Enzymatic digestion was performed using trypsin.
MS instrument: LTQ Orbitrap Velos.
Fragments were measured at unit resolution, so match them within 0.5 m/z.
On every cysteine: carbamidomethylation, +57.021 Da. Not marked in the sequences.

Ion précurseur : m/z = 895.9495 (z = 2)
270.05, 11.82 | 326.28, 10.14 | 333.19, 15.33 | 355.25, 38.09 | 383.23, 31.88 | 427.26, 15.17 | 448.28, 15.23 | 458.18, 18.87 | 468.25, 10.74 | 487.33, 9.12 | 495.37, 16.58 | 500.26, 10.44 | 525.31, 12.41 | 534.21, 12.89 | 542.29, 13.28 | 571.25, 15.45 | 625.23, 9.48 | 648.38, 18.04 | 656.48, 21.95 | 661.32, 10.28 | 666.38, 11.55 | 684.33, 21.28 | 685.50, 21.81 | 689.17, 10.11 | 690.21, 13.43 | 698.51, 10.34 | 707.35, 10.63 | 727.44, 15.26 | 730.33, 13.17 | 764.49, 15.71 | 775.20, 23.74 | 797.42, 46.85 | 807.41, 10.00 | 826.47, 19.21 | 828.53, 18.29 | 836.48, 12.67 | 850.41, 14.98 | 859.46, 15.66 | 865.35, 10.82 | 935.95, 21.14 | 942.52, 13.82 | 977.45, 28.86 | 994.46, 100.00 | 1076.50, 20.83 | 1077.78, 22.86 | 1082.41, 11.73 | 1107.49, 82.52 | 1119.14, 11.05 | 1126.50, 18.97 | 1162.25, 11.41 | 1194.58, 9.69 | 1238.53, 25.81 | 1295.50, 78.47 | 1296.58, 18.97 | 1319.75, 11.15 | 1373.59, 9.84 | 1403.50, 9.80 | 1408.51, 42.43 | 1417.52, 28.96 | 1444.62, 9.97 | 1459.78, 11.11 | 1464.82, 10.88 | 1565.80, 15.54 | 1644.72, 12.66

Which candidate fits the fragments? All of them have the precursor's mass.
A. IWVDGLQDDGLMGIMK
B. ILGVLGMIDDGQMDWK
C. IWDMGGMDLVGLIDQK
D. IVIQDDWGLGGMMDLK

Option B, ILGVLGMIDDGQMDWK. b and y ion matches: 5 for A, 14 for B, 2 for C and 4 for D.

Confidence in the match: 0.99
Marked peaks: 333.19 y(2), 448.28 y(3), 707.35 y(5), 994.46 y(8), 1107.49 y(9), 1238.53 y(10), 1295.50 y(11), 648.38 y(11)²⁺, 1408.51 y(12), 383.23 b(4), 684.33 b(7), 797.42 b(8), 1644.72 b(15), 666.38 b(7)-H2O, 1194.58 b(12)-H2O, 355.25 a(4), 468.25 a(5), 525.31 a(6), 1296.58 y(11) iso1